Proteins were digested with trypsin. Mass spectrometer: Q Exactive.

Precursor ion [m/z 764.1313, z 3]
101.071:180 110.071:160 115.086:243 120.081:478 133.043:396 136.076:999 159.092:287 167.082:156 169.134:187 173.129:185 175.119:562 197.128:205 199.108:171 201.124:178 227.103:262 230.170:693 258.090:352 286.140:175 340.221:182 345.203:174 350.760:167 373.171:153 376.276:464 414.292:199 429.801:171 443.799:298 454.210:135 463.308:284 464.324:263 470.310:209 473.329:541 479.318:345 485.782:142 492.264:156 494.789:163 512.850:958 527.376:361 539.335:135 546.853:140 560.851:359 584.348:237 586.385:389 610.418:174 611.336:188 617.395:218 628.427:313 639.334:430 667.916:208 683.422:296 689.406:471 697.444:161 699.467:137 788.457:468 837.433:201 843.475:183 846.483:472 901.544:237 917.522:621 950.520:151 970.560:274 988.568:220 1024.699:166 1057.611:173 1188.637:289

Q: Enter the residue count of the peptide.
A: 15 residues.

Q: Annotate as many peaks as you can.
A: Imm-Q (101.071), Imm-Y (136.076), Imm-W (159.092), y1 (175.119), cleaved tag (230.170), b2²⁺ (350.760), b3²⁺ (443.799), b4-H2O²⁺ (470.310), b4²⁺ (479.318), b5²⁺ (560.851), b6²⁺ (617.395), b7²⁺ (667.916), y7 (843.475), y9 (1057.611)

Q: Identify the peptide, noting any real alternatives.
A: [+229.1629]-K[+229.1629]LWAYLTINQLLAER
Assignment confidence: 99%

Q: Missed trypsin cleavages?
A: Yes, 1; the enzyme did not cut after K1.